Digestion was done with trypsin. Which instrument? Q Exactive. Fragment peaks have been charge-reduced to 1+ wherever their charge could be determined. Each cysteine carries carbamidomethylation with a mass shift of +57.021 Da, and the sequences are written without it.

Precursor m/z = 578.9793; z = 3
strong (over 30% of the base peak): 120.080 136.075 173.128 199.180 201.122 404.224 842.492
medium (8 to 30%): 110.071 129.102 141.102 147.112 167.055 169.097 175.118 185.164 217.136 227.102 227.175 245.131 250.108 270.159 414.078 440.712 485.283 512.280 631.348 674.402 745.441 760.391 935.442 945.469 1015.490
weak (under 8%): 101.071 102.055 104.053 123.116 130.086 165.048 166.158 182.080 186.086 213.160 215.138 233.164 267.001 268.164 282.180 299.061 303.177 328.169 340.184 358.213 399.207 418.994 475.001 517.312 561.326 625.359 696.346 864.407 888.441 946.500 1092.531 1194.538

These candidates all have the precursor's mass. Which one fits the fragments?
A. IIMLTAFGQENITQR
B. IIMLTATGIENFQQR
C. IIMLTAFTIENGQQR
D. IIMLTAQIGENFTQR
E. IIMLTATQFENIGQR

Best fit: A
Matches (b and y ions) = 11 for A, 5 for B, 6 for C, 6 for D and 5 for E.

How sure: very high
Ions assigned: y1 +R 175.12, y2 +Q 303.18, y3 +T 404.22, y4 +I 517.31, y5 +N 631.35, y6 +E 760.39, y7 +Q 888.44, y8 +G 945.47, y9 +F 1092.53, b2 +II 227.18, b3 +M 358.21, a2 199.18, imm(Q) 101.07, imm(E) 102.06, imm(M) 104.05, imm(F) 120.08